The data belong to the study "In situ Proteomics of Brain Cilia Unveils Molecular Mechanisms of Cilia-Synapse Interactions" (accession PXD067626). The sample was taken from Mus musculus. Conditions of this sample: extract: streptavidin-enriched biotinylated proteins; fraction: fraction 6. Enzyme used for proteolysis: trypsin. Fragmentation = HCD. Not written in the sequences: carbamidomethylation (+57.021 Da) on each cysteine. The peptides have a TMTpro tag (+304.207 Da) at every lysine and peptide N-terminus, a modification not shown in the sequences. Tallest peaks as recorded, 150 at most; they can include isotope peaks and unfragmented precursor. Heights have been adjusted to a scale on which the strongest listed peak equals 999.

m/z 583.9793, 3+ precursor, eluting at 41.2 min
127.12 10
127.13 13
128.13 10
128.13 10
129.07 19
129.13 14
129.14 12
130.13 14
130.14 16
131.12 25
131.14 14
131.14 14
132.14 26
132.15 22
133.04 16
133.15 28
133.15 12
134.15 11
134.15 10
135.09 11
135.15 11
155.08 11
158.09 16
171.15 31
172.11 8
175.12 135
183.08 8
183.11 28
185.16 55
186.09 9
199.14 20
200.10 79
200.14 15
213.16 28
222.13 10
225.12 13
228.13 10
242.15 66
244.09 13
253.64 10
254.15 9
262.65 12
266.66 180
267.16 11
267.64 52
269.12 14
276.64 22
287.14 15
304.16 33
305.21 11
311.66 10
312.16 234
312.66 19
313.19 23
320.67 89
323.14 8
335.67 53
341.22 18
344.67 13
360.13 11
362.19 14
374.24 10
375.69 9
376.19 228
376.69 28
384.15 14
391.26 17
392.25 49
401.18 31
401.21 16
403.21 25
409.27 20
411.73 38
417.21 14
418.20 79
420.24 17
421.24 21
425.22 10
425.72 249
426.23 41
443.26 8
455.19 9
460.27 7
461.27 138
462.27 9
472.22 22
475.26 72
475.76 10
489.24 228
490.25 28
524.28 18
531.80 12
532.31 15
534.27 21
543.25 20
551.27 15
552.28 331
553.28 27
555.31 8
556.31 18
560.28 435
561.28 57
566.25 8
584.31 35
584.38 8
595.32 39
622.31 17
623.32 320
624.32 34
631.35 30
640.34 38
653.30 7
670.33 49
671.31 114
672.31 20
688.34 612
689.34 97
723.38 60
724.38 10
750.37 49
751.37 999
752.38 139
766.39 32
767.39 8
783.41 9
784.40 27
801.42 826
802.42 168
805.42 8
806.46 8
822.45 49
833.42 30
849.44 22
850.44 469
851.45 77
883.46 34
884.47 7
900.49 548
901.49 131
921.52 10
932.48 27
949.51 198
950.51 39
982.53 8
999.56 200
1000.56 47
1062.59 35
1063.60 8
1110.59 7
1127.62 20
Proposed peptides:
1) SCAQVVLQAANER (prob. 99%)
Elemental formula: C66[13C]7H125N21[15N]2O24S; Monoisotopic mass: 1748.9164 Da; Error: -0.2 ppm; Explained intensity: 78%; Cleavages seen: 12 of 12; Neutral mass: 1748.916 Da; Termini: one end was not made by the enzyme
Interpreted peaks:
ion	m/z
reporter	127.12
reporter	127.13
reporter	128.13
reporter	128.13
reporter	129.13
reporter	129.14
reporter	130.13
reporter	130.14
reporter	131.14
reporter	131.14
reporter	132.14
reporter	132.15
immonium C(cam)	133.04
reporter	133.15
reporter	133.15
reporter	134.15
reporter	134.15
reporter	135.15
y1-NH3	158.09
internal-VV-CO	171.15
internal-AQ-CO	172.11
y1	175.12
internal-VL-CO	185.16
internal-AN	186.09
internal-VV	199.14
internal-AQ	200.10
internal-QV-CO	200.14
internal-VL	213.16
internal-QV	228.13
internal-LQ	242.15
internal-NE	244.09
y2-NH3	287.14
y2	304.16
tag ion	305.21
internal-LQA	313.19
y6-H2O++	335.67
internal-VLQ	341.22
y6++	344.67
internal-CAQ	360.13
b1	392.25
y3-NH3	401.18
y7++	401.21
y3	418.20
y4-NH3	472.22
y4	489.24
y4 iso1	490.25
a2	524.28
b2-H2O	534.27
y5-NH3	543.25
b2	552.28
b2 iso1	553.28
y10-H2O++	555.31
y5	560.28
y5 iso1	561.28
a3	595.32
b3	623.32
b3 iso1	624.32
y6-H2O	670.33
y6-NH3	671.31
y6-NH3 iso1	672.31
y6	688.34
y6 iso1	689.34
a4	723.38
a4 iso1	724.38
b4	751.37
b4 iso1	752.38
y7-H2O	783.41
y7-NH3	784.40
y7	801.42
y7 iso1	802.42
a5	822.45
b5-NH3	833.42
b5	850.44
b5 iso1	851.45
y8-NH3	883.46
y8-NH3 iso1	884.47
y8	900.49
y8 iso1	901.49
a6	921.52
b6-NH3	932.48
b6	949.51
b6 iso1	950.51
y9-NH3	982.53
y9	999.56
y9 iso1	1000.56
b7	1062.59
b7 iso1	1063.60
y10-NH3	1110.59
y10	1127.62